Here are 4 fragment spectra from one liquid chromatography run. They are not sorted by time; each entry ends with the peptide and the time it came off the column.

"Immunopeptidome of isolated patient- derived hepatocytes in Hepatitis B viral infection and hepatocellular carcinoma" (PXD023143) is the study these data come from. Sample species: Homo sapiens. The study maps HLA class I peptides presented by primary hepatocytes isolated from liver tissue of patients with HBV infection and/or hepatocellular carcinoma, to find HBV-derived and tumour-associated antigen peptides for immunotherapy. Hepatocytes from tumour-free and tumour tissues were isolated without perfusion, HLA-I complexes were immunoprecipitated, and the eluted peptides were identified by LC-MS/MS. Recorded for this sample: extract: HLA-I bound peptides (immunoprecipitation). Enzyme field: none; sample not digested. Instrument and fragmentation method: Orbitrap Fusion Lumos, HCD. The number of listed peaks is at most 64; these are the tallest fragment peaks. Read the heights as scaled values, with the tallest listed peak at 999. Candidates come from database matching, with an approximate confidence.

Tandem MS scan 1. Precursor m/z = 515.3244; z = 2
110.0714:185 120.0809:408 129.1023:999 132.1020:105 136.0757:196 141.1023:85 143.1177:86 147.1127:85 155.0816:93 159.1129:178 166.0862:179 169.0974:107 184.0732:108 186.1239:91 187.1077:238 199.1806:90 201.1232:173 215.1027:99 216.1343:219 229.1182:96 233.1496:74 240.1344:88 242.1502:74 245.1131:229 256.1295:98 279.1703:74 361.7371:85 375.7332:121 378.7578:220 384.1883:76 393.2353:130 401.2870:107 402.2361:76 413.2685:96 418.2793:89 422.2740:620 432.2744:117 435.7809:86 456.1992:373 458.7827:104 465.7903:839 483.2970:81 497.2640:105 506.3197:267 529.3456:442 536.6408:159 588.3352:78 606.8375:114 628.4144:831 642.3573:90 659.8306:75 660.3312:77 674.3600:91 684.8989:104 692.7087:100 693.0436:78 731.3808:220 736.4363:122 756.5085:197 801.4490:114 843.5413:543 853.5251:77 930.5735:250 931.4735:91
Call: VSSKVQRLL (0.99)
Peak annotations: y1+ 132.1020, y3+ 401.2870, y4+ 529.3456, y5+ 628.4144, y6+ 756.5085, y6++ 378.7578, y7+ 843.5413, y7++ 422.2740, y8+ 930.5735, y8++ 465.7903, b2+ 187.1077, b4+ 402.2361, b7++ 393.2353, y7-H2O++ 413.2685, b2-H2O+ 169.0974, b3-H2O+ 256.1295, b5-H2O+ 483.2970, b5-H2O++ 242.1502, a2+ 159.1129, precursor-H2O++ 506.3197, int SK 216.1343
tR = 45.0 min

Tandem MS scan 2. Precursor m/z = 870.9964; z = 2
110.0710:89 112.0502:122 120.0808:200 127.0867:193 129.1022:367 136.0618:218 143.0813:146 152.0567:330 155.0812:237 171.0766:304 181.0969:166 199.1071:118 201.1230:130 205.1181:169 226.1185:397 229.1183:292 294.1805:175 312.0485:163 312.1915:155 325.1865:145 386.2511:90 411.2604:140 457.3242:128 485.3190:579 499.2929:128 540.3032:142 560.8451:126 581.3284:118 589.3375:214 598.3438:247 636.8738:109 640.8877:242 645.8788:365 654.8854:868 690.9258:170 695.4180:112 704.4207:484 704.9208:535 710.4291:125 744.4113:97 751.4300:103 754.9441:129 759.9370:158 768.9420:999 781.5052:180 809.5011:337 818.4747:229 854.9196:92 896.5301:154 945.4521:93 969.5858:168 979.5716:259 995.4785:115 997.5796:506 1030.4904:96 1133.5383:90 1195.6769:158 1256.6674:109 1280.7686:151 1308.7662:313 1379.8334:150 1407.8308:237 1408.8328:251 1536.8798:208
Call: TRKVPQVSTPTLVEVS (0.99)
Peak annotations: y2+ 205.1181, y7+ 744.4113, y12+ 1256.6674, b3+ 386.2511, b4+ 485.3190, b6+ 710.4291, b7+ 809.5011, b8+ 896.5301, b9+ 997.5796, b9++ 499.2929, b11+ 1195.6769, b11++ 598.3438, b12+ 1308.7662, b12++ 654.8854, b13+ 1407.8308, b13++ 704.4207, b14+ 1536.8798, b14++ 768.9420, b15++ 818.4747, b9-H2O+ 979.5716, b11-H2O++ 589.3375, b12-H2O++ 645.8788, b13-H2O++ 695.4180, b14-H2O++ 759.9370, a4+ 457.3242, a7+ 781.5052, a9+ 969.5858, a12+ 1280.7686, a13+ 1379.8334, int TP-H2O 181.0969, int TP 199.1071, int VE-CO 201.1230, int PQ 226.1185, int VE 229.1183, int PTL-H2O 294.1805, int PTL 312.1915, int VPQ 325.1865, int PTLV 411.2604, int PTLVE 540.3032, b13++ iso1 704.9208, b13+ iso1 1408.8328
tR = 58.7 min

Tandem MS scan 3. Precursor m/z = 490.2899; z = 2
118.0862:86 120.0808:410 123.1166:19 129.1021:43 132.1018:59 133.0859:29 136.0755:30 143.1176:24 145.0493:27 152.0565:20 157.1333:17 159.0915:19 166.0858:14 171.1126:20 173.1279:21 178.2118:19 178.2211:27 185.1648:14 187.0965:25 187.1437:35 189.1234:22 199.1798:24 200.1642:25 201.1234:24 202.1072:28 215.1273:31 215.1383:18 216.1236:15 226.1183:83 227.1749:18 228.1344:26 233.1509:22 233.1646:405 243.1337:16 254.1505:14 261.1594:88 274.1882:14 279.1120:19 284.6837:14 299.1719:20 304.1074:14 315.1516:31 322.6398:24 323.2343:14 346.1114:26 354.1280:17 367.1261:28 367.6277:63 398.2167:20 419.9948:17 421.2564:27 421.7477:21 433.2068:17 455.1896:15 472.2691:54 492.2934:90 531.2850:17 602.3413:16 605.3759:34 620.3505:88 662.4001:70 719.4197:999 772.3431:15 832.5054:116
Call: FLGGLAFRV (0.99)
Peak annotations: y1+ 118.0862, y2+ 274.1882, y3+ 421.2564, y4+ 492.2934, y5+ 605.3759, y6+ 662.4001, y7+ 719.4197, y8+ 832.5054, b2+ 261.1594, a2+ 233.1646, int LG-CO 143.1176, int LG 171.1126, int LGG 228.1344, int GGLA 299.1719, imm. F 120.0808
tR = 85.8 min

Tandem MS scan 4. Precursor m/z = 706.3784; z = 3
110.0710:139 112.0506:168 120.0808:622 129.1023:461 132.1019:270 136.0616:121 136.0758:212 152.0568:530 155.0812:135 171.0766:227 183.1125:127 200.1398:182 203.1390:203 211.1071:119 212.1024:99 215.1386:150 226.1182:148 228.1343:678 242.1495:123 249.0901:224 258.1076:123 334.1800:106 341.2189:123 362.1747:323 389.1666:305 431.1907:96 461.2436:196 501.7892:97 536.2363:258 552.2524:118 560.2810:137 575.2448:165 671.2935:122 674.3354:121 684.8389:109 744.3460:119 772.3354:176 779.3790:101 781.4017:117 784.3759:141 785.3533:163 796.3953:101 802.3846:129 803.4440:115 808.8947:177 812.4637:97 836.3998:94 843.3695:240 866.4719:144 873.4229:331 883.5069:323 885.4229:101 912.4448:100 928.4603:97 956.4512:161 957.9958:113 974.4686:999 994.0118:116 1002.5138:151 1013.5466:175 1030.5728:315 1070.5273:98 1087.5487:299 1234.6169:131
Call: LNITNKQAFITAQNHGYAL (0.99)
Peak annotations: y1+ 132.1019, y2+ 203.1390, y5+ 560.2810, y7+ 802.3846, y8+ 873.4229, y9+ 974.4686, y10+ 1087.5487, y11+ 1234.6169, y18++ 1002.5138, b2+ 228.1343, b3+ 341.2189, b7+ 812.4637, b8+ 883.5069, b9+ 1030.5728, b17++ 957.9958, y7-NH3+ 785.3533, y9-H2O+ 956.4512, y10-NH3+ 1070.5273, y18-NH3++ 994.0118, b2-NH3+ 211.1071, b8-NH3+ 866.4719, b9-NH3+ 1013.5466, a2+ 200.1398, int IT 215.1386, imm. H 110.0710, imm. F 120.0808, imm. Y 136.0758
tR = 67.2 min